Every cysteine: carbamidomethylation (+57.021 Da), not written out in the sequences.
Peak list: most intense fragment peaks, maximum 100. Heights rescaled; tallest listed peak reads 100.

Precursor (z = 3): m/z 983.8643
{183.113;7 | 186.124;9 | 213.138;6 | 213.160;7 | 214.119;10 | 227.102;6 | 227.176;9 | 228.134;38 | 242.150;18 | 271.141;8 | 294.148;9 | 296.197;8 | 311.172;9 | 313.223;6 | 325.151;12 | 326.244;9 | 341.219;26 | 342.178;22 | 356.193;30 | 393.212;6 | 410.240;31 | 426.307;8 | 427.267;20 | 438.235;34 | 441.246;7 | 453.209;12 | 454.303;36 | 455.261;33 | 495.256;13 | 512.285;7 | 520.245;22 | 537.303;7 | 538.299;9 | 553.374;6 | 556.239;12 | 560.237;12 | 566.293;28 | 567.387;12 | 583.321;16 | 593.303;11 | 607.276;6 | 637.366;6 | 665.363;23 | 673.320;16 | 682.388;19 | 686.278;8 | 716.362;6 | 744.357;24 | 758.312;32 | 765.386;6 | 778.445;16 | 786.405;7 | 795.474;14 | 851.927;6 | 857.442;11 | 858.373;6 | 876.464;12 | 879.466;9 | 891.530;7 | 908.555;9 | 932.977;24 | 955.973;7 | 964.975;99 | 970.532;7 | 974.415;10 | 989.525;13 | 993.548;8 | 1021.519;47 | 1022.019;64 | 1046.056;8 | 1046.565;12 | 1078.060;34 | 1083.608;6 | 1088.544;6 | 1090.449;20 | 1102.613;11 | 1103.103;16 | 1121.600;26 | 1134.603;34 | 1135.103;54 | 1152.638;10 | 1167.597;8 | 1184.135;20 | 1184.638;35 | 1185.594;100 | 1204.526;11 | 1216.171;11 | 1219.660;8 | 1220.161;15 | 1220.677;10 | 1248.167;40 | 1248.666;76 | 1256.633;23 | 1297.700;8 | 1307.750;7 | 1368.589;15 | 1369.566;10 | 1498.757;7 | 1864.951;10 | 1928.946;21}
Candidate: GALNVGAVLILPEGFELAPPDRISPEM[Oxidation]K (99%)
Mods: oxidation on M27
Matched intensity: 77%
Bond coverage: 18 of 27
Protein match: Cytochrome f (petA, P56771)
Position in protein: 102-129
Protein's organism: Arabidopsis thaliana
Stretches of unproven order: G1-L3, P12-E13, G14-F15, E16-L17, P20-D21, R22-I23, P25-E26, M27-K28
Fragment matches:
* 186.12 = internal NV-28
* 213.16 = internal VL
* 214.12 = internal NV
* 227.10 = internal PE
* 227.18 = internal LI
* 228.13 = internal LN
* 242.15 = b3
* 271.14 = internal NVG
* 294.15 = y2
* 326.24 = internal VLI
* 341.22 = internal GAVL
* 342.18 = internal NVGA
* 356.19 = b4
* 427.27 = a5
* 438.24 = b5-17
* 455.26 = b5
* 495.26 = b6-17
* 512.29 = b6
* 520.25 = y4
* 560.24 = internal PEGFE
* 566.29 = b7-17
* 583.32 = b7
* 593.30 = y10^2
* 607.28 = y5
* 665.36 = b8-17
* 673.32 = internal PEGFEL
* 682.39 = b8
* 778.45 = b9-17
* 795.47 = b9
* 851.93 = y15^2
* 876.46 = y7
* 891.53 = b10-17
* 908.56 = b10
* 932.98 = y17-64^2
* 955.97 = y17-18^2
* 964.98 = y17^2
* 989.53 = y18-64^2
* 1021.52 = y18^2
* 1022.02 = y18^2+i
* 1046.06 = y19-64^2
* 1046.57 = y19-64^2+i
* 1078.06 = y19^2
* 1088.54 = y9
* 1102.61 = y20-64^2
* 1103.10 = y20-64^2+i
* 1121.60 = y10-64
* 1134.60 = y20^2
* 1135.10 = y20^2+i
* 1184.14 = y21^2
* 1184.64 = y21^2+i
* 1185.59 = y10
* 1216.17 = y23-64^2
* 1219.66 = y22^2
* 1220.16 = y22^2+i
* 1220.68 = y22^2+2i
* 1248.17 = y23^2
* 1248.67 = y23^2+i
* 1256.63 = y11
* 1297.70 = y24^2
* 1498.76 = y13
* 1864.95 = y17-64
* 1928.95 = y17

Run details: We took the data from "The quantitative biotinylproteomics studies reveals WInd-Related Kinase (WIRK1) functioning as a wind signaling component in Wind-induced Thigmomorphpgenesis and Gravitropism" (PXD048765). Species sampled: Arabidopsis thaliana. The sample: material: aerial parts; treatment: wind 4 m/s for 5 min; genotype: MKK1-TurboID transgenic. The instrument in this experiment was Orbitrap Fusion Lumos.